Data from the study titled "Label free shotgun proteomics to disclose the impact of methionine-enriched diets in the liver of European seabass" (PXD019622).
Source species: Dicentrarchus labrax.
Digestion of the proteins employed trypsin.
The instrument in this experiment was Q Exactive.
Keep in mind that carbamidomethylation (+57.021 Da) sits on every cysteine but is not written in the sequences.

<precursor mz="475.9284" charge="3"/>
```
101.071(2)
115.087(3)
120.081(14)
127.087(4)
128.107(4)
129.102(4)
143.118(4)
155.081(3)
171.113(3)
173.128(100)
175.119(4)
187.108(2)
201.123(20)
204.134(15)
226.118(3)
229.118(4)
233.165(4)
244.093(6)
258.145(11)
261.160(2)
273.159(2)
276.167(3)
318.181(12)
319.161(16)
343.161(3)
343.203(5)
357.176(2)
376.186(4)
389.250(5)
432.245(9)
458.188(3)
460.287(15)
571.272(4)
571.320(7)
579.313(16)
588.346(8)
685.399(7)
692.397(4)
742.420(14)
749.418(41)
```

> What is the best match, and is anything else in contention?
{"IDVNEIGPQALTR": "99%"}

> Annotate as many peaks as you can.
175.119 -> y_1; 276.167 -> y_2; 389.250 -> y_3; 460.287 -> y_4; 588.346 -> y_5; 685.399 -> y_6; 343.203 -> y_6(2+); 742.420 -> y_7; 229.118 -> b_2; 571.272 -> b_5; 571.320 -> y_5-NH3; 201.123 -> a_2; 343.161 -> internal VNE; 357.176 -> internal NEI; 458.188 -> internal DVNE; 101.071 -> Q immonium